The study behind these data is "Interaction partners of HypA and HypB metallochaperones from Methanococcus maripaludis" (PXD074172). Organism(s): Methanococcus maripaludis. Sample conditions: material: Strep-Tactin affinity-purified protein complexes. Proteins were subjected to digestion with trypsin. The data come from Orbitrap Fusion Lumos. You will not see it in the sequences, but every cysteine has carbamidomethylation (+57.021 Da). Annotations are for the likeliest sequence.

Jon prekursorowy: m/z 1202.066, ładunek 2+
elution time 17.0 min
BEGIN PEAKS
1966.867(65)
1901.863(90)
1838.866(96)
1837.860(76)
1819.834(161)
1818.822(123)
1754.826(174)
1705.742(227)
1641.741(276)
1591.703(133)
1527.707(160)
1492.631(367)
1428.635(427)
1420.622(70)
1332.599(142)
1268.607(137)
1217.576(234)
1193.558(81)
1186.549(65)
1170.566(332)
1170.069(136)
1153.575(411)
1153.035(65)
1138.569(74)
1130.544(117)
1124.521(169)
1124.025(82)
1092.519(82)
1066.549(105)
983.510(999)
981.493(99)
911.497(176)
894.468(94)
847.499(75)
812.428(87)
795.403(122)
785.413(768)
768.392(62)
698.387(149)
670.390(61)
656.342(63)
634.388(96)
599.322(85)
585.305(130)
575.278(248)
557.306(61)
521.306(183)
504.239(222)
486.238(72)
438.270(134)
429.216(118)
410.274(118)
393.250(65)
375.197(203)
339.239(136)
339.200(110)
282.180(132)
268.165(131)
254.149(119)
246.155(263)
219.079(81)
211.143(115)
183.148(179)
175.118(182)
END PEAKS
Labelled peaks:
- y(1), 175.118
- internal PL-CO, 183.148
- internal PL, 211.143
- internal AM[+15.9949], 219.079
- y(2), 246.155
- b(3), 254.149
- internal GPL, 268.165
- internal PLA, 282.180
- internal GPLA, 339.200
- y(3), 375.197
- a(5), 410.274
- internal PLAM[+15.9949], 429.216
- b(5), 438.270
- y(4), 504.239
- b(6)-CH4SO, 521.306
- a(6), 557.306
- y(5), 575.278
- b(6), 585.305
- b(7)-CH4SO, 634.388
- internal PLAM[+15.9949]LN, 656.342
- a(7), 670.390
- b(7), 698.387
- y(7)-NH3, 768.392
- y(7), 785.413
- b(8)-NH3, 795.403
- b(8), 812.428
- b(9)-CH4SO, 847.499
- b(9)-NH3, 894.468
- b(9), 911.497
- y(9), 983.510
- y(10)-CH4SO, 1066.549
- y(20) 2+, 1124.025
- y(20) 2+ isotope, 1124.521
- y(10), 1130.544
- y(11)-CH4SO, 1153.575
- precursor-CH4SO 2+, 1170.069
- precursor-CH4SO 2+ isotope, 1170.566
- b(11), 1186.549
- precursor-NH3 2+, 1193.558
- y(11), 1217.576
- y(12)-CH4SO, 1268.607
- y(12), 1332.599
- b(13), 1420.622
- y(13)-CH4SO, 1428.635
- y(13), 1492.631
- y(14)-CH4SO, 1527.707
- y(14), 1591.703
- y(15)-CH4SO, 1641.741
- y(15), 1705.742
- y(16)-CH4SO, 1754.826
- y(16), 1818.822
- y(16) isotope, 1819.834
- y(17)-CH4SO, 1901.863
Likeliest peptide: VGPLAM[+15.9949]LNVCDSM[+15.9949]PTPLAEEAR (0.99)
Modifications: oxidation on M6 and oxidation on M13 | Elemental formula: C100H167N27O35S3 | Intensity explained: 91% | Cleavages seen: 17 of 21 | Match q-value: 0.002 | Residues whose order the peaks leave open: V1-G2, L4-A5, P14-T15, P16-L17